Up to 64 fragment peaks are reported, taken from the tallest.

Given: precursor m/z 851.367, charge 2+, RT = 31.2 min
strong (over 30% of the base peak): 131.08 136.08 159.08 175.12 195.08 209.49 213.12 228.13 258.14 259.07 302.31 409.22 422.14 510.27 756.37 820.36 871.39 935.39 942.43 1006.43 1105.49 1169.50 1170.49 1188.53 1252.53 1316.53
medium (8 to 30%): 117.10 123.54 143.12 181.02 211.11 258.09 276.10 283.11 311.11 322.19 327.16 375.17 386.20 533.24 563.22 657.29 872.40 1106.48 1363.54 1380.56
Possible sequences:
- SAVQM(+15.99)YADYM(+15.99)TSFR (confidence 99%)
Theoretical neutral mass: 1700.7174 Da
Matched intensity: 63%
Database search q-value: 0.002
Fragment assignments: 175.12 (y1); 322.19 (y2); 409.22 (y3); 510.27 (y4); 657.29 (y5); 820.36 (y6); 935.39 (y7); 1006.43 (y8); 1169.50 (y9); 1316.53 (y10); 159.08 (b2); 258.14 (b3); 386.20 (b4); 533.24 (b5); 1380.56 (b12); 942.43 (y8-CH4SO); 1105.49 (y9-CH4SO); 1252.53 (y10-CH4SO); 131.08 (a2); 228.13 (internal VQ); 276.10 (internal QM(+15.99)); 311.11 (internal M(+15.99)Y); 375.17 (internal VQM(+15.99)); 136.08 (imm Y)

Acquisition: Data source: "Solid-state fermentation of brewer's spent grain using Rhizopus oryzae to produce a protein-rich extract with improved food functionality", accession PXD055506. Species in the dataset: Hordeum vulgare and Rhizopus arrhizus. The sample: treatment: solid-state fermentation with Rhizopus oryzae; material: brewer's spent grain. The digestion used trypsin. The instrument in this experiment was Q Exactive HF; ions were fragmented by HCD.